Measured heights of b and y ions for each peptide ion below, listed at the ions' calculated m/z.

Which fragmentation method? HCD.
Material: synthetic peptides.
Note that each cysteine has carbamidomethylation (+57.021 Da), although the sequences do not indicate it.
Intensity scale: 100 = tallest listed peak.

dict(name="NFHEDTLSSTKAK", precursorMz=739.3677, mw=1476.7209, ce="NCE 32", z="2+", peak_mz=[147.113,218.150,262.119,346.245,399.178,447.293,528.220,534.325,608.812,621.357,643.247,666.315,682.346,734.441,744.295,835.488,857.379,944.411,950.515,1079.558,1216.617], h=[7,22,4,8,25,4,13,9,100,11,8,10,12,6,6,10,4,8,28,48,23], ion=["y1+","y2+","b2+","y3+","b3+","y4+","b4+","y5+","y11++","y6+","b5+","b12++","y12++","y7+","b6+","y8+","b7+","b8+","y9+","y10+","y11+"])

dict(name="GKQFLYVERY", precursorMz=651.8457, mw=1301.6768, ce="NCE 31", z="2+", peak_mz=[186.124,314.182,338.182,461.251,467.225,559.287,561.309,566.293,574.335,623.335,729.357,737.398,842.441,989.509,1117.568], h=[57,33,10,13,15,3,4,27,15,15,79,3,59,100,63], ion=["b2+","b3+","y2+","b4+","y3+","y8++","b9++","y4+","b5+","y9++","y5+","b6+","y6+","y7+","y8+"])

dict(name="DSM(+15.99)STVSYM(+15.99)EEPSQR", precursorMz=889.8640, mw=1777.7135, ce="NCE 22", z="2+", peak_mz=[175.119,303.178,350.102,390.210,437.134,487.262,538.181,616.305,637.250,724.282,745.348,788.835,832.351,887.345,892.383,1034.380,1055.446,1142.478,1163.423,1241.547,1292.466,1342.594,1429.626,1604.609], h=[6,3,9,3,6,79,8,15,14,7,13,9,2,5,22,5,22,100,6,30,25,9,12,1], ion=["y1+","y2+","b3+","y3+","b4+","y4+","b5+","y5+","b6+","b7+","y6+","y13++","y14++","b8+","y7+","b9+","y8+","y9+","b10+","y10+","b11+","y11+","y12+","b14+"])